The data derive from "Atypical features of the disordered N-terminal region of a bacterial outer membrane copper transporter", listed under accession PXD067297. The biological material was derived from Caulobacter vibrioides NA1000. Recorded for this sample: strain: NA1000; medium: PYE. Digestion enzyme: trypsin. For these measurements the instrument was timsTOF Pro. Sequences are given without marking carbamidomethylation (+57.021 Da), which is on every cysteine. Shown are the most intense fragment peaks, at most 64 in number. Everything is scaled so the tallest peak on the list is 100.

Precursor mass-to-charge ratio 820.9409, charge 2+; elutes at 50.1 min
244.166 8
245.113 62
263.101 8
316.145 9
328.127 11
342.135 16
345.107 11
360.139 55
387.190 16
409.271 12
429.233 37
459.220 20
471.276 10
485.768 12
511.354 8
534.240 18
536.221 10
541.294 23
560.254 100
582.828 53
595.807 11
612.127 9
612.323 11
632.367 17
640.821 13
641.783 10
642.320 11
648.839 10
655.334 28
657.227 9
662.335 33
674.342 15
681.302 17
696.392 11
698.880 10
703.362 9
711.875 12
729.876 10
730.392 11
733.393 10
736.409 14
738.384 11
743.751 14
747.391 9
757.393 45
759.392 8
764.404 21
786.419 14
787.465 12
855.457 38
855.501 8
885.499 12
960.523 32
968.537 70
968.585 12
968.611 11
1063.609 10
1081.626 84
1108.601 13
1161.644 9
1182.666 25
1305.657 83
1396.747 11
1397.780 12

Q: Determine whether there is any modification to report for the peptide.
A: No modifications to list.

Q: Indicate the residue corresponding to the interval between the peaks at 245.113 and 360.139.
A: The spacing of 115.026 matches aspartate (D), whose residue mass is 115.027.

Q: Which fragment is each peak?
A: 245.11 -> y2 +PE, 360.14 -> y3 +D, 560.25 -> y5 +TV, 786.42 -> y7 +LI, 885.50 -> y8 +V, 855.46 -> b8, 968.54 -> b9 +L, 1081.63 -> b10 +I, 1182.67 -> b11 +T, 1396.75 -> b13 +VD, 698.88 -> b13++, 342.14 -> y3-H2O, 655.33 -> y6-H2O, 738.38 -> b7-H2O, 1063.61 -> b10-H2O, 582.83 -> b11-H2O++, 632.37 -> b12-H2O++, 429.23 -> int. ITVD

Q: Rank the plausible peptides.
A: DADKLNVVLITVDPE
P(correct): 0.99

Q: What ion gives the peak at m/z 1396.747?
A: Ion: b13. m/z: 1396.747. Corresponds to the first 13 residues (DADKLNVVLITVD), charge 1+.

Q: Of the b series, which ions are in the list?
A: b8, b9, b10, b11 and b13.

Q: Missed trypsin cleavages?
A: Yes, 1; the enzyme did not cut after K4.

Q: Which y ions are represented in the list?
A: y2, y3, y5, y7 and y8.